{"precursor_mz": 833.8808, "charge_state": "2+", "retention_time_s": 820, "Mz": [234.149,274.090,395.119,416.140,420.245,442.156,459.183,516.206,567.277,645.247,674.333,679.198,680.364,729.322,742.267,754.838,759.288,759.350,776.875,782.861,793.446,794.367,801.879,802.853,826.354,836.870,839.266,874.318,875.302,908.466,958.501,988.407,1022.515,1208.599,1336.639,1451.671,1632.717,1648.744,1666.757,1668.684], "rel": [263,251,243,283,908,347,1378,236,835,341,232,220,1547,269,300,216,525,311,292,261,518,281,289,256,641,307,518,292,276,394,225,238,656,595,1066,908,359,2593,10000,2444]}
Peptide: NTDQGENDIIM[Oxidation]SVSK, probability 0.60 / NTDQGENDLIM[Oxidation]SVSK, probability 0.35
Mass alone cannot separate the I and L versions.
Observed mass: 1665.747 Da
Ion assignments under the best match: y2 +SK = 234.149, y4 +SV = 420.245, y5 +M[Oxidation] = 567.277, y6 +I = 680.364, y7 +I = 793.446, y8 +D = 908.466, y9 +N = 1022.515, y11 +GE = 1208.599, y12 +Q = 1336.639, y13 +D = 1451.671, b4 = 459.183, b5 +G = 516.206, b6 +E = 645.247, b7 +N = 759.288, b8 +D = 874.318, b4-NH3 = 442.156, b7-NH3 = 742.267, prec-CH4SO(2+) = 801.879, prec = 1666.757, internal GEND = 416.140

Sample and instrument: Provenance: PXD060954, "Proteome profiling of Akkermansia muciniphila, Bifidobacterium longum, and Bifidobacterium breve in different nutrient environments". This one is from Akkermansia muciniphila ATCC BAA-835. Conditions of this sample: strain: ATCC BAA-835; treatment: monoculture; medium: BHI base medium; material: cell pellet; time: 24 h. Proteins were proteolysed with trypsin. The experiment used timsTOF Pro as its mass spectrometer.